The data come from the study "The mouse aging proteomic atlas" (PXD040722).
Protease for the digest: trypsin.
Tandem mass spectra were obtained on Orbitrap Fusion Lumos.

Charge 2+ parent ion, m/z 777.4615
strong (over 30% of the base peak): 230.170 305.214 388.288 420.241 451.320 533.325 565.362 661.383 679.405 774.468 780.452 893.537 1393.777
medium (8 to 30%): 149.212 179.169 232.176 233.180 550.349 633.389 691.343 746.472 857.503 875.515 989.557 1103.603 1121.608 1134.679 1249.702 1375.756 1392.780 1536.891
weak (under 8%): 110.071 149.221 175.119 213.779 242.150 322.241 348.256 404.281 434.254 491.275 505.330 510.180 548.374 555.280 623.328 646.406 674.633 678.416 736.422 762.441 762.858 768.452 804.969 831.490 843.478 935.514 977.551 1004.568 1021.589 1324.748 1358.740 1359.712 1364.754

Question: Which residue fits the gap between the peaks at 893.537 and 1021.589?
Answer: The two peaks differ by 128.052; this matches glutamine (Q), residue mass 128.059.

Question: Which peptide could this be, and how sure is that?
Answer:
1) [TMTpro]-DLQLTNNK[TMTpro] - 99%

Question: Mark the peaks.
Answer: y1 451.320; y2 565.362; y3 679.405; y4 780.452; y5 893.537; y6 1021.589; y7 1134.679; b1 420.241; b2 533.325; b3 661.383; b4 774.468; b5 875.515; b6 989.557; b7 1103.603; y4-18 762.441; y6-17 1004.568; b5-18 857.503; a2 505.330; a3 633.389; a4 746.472; parent-18^2 768.452; int LQ 242.150; intact tag 305.214

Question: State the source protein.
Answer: Lumican (Lum, P51885), residues 141 to 148.

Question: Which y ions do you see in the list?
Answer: y1, y2, y3, y4, y5, y6 and y7.